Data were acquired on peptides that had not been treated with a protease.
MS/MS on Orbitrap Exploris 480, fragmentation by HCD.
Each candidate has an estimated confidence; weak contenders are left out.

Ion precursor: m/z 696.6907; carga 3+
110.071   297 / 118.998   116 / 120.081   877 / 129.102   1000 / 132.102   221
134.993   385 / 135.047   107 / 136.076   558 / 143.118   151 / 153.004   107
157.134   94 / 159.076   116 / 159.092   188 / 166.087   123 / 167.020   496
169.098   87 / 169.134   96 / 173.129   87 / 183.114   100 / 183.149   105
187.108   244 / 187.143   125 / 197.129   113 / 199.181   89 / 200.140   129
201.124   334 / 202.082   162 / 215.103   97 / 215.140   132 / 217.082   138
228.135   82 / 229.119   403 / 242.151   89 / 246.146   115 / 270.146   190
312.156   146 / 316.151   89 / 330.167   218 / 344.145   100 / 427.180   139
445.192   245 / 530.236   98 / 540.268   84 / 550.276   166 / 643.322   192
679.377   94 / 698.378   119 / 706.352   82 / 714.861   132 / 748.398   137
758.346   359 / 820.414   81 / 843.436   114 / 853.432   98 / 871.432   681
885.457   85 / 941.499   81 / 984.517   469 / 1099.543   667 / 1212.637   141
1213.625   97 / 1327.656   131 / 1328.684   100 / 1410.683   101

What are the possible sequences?
TGFSHIDLIDLDTIDVSNL
Confidence: confident, 99%
Next best: none

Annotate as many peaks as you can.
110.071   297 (imm H) / 118.998   116 (?) / 120.081   877 (imm F) / 129.102   1000 (?) / 132.102   221 (y1)
134.993   385 (?) / 135.047   107 (?) / 136.076   558 (?) / 143.118   151 (?) / 153.004   107 (?)
157.134   94 (?) / 159.076   116 (b2) / 159.092   188 (?) / 166.087   123 (?) / 167.020   496 (?)
169.098   87 (VS-H2O internal) / 169.134   96 (?) / 173.129   87 (?) / 183.114   100 (?) / 183.149   105 (?)
187.108   244 (VS internal) / 187.143   125 (TI-CO internal) / 197.129   113 (TI-H2O internal) / 199.181   89 (?) / 200.140   129 (?)
201.124   334 (?) / 202.082   162 (SN internal) / 215.103   97 (DV internal) / 215.140   132 (TI internal) / 217.082   138 (DT internal)
228.135   82 (y2-H2O) / 229.119   403 (y2-NH3) / 242.151   89 (?) / 246.146   115 (y2) / 270.146   190 (?)
312.156   146 (LDT-H2O internal) / 316.151   89 (y3-NH3) / 330.167   218 (LDT internal) / 344.145   100 (DLD internal) / 427.180   139 (?)
445.192   245 (DLDT internal) / 530.236   98 (b5) / 540.268   84 (?) / 550.276   166 (b10(2+)) / 643.322   192 (b6)
679.377   94 (?) / 698.378   119 (?) / 706.352   82 (?) / 714.861   132 (b13(2+)) / 748.398   137 (?)
758.346   359 (b7) / 820.414   81 (?) / 843.436   114 (a8) / 853.432   98 (?) / 871.432   681 (b8)
885.457   85 (?) / 941.499   81 (?) / 984.517   469 (b9) / 1099.543   667 (b10) / 1212.637   141 (b11)
1213.625   97 (?) / 1327.656   131 (b12) / 1328.684   100 (?) / 1410.683   101 (b13-H2O)